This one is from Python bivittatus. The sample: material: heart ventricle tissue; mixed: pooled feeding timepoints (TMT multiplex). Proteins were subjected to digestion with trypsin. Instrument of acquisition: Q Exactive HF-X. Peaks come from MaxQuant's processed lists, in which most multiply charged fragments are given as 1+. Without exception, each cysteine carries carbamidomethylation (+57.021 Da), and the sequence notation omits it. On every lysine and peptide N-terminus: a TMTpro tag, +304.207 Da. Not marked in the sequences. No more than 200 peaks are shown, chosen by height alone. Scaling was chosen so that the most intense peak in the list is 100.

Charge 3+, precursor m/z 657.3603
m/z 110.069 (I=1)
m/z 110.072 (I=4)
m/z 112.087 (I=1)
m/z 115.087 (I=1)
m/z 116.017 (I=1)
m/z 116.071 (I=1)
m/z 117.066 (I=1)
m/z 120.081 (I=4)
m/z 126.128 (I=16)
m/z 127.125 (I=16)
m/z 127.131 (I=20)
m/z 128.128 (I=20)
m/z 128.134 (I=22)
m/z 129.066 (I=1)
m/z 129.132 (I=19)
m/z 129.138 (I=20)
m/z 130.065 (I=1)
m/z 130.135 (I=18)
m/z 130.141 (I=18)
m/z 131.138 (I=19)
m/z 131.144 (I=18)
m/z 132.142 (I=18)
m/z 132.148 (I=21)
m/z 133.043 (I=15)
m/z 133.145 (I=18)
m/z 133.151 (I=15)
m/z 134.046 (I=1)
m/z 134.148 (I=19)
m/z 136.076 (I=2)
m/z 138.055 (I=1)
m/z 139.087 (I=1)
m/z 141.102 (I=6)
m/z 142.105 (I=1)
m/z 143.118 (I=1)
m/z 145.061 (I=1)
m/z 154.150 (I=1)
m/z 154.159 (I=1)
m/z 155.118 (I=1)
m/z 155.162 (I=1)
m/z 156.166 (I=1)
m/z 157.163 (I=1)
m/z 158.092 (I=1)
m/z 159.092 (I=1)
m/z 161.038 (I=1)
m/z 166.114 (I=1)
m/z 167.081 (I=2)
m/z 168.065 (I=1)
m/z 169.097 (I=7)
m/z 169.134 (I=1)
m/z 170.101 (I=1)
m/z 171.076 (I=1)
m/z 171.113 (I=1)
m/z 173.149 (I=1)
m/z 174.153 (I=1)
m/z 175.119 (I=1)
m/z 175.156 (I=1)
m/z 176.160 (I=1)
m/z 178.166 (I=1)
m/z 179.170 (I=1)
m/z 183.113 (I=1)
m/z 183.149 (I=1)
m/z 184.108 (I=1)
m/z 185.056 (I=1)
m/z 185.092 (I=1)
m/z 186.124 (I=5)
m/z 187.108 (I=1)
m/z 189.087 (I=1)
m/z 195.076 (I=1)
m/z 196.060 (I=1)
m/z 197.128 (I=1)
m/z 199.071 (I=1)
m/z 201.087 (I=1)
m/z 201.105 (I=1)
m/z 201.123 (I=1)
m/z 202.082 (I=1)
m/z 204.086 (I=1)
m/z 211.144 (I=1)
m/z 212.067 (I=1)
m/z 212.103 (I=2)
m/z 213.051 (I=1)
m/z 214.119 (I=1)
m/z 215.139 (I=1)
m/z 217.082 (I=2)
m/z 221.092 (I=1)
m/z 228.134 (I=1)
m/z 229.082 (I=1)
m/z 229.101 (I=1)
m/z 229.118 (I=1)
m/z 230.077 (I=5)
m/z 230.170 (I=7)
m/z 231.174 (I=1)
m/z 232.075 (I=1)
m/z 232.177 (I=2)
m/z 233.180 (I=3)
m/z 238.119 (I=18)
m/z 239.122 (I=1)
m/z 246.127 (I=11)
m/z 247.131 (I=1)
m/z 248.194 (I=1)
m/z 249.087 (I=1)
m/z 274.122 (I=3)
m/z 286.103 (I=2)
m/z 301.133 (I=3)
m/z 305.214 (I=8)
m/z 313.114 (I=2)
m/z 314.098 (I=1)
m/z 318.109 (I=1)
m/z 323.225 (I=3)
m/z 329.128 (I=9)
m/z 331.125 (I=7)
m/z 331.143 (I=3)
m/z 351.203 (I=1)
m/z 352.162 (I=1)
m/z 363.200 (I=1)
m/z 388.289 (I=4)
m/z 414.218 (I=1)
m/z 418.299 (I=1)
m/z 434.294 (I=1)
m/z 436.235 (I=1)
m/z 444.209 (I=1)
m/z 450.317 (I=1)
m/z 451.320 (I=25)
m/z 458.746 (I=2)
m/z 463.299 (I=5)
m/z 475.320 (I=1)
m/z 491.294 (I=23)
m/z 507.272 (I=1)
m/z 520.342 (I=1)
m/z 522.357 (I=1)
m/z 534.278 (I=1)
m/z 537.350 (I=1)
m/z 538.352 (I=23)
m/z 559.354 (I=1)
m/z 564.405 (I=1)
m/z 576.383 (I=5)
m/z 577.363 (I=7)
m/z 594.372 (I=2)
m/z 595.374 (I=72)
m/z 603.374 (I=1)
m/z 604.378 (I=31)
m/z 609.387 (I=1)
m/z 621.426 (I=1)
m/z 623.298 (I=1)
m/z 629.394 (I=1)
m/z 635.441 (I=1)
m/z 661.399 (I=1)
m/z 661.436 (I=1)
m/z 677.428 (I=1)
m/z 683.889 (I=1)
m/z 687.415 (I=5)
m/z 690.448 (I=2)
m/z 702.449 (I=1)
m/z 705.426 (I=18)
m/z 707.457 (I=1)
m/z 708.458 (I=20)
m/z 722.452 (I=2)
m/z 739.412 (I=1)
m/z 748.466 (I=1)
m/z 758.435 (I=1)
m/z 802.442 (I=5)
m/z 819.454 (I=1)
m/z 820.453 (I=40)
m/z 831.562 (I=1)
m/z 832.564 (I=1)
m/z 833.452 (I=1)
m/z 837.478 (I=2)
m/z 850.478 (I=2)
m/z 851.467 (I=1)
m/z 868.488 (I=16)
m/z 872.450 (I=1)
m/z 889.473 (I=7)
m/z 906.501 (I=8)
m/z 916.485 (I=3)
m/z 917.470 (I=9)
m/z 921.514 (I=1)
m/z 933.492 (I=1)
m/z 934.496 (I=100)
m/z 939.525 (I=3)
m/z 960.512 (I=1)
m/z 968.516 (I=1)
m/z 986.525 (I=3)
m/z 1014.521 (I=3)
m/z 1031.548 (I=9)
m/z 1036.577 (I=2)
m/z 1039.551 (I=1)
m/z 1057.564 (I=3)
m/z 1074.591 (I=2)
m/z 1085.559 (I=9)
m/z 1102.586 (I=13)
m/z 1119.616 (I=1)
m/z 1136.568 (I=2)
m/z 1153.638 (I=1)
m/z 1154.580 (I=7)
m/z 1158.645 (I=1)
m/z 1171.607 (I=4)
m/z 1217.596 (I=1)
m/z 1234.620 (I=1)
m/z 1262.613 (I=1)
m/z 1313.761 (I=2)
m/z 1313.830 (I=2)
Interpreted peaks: y1 (451.320), y2 (538.352), y3 (595.374), y4 (708.458), y5 (868.488), y6 (939.525), y7 (1036.577), b1 (491.294), b2 (604.378), b3 (705.426), b4 (820.453), b5 (934.496), b6 (1031.548), b7 (1102.586), b8 (1262.613), y1-NH3 (434.294), y2-H2O (520.342), y3-H2O (577.363), y4-H2O (690.448), y5-H2O (850.478), y5-NH3 (851.467), y6-H2O (921.514), b3-H2O (687.415), b4-H2O (802.442), b5-H2O (916.485), b5-NH3 (917.470), b6-NH3 (1014.521), b7-NH3 (1085.559), a1 (463.299), a2 (576.383), a3 (677.428), a5 (906.501), a7 (1074.591), a8 (1234.620), internal GS-CO (117.066), internal PA-CO (141.102), internal LG-CO (143.118), internal GS (145.061), internal PA (169.097), internal LG (171.113), internal NP-CO (184.108), internal TD-CO (189.087), internal IT-H2O (197.128), internal TD-H2O (199.071), internal DN-CO (202.082), internal NP (212.103), internal IT (215.139), internal TD (217.082), internal DN (230.077), internal AC (232.075), internal CL-CO (246.127), internal CL (274.122), internal TDN-H2O (313.114), internal PAC (329.128), internal TDN (331.125), internal CLG (331.143), internal ITDN (444.209), imm(C(cam)) (133.043), imm(W) (159.092), intact tag (305.214), reporter ion (126.128), reporter ion (127.125), reporter ion (127.131), reporter ion (128.128), reporter ion (128.134), reporter ion (129.132), reporter ion (129.138), reporter ion (130.135), reporter ion (130.141), reporter ion (131.138), reporter ion (131.144), reporter ion (132.142), reporter ion (132.148), reporter ion (133.145), reporter ion (133.151), reporter ion (134.148), imm(C(cam)) iso1 (134.046), internal PA-CO iso1 (142.105), internal PA iso1 (170.101), internal CL-CO iso1 (247.131)
Best candidate: WITDNPACLGSK 99%
PTMs: only the fixed ones; Molecular formula: C75[13C]14H142N18[15N]4O25S; Calculated monoisotopic mass: 1969.0588 Da; Matched intensity: 85%; Backbone bonds with an ion: 11 of 11; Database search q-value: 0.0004; From protein: Mannose-6-phosphate isomerase (MPI, A0A9F5MWP2); Residues: 24-35; Organism: Python bivittatus; Observed mass: 1969.059 Da; Stretches of unproven order: none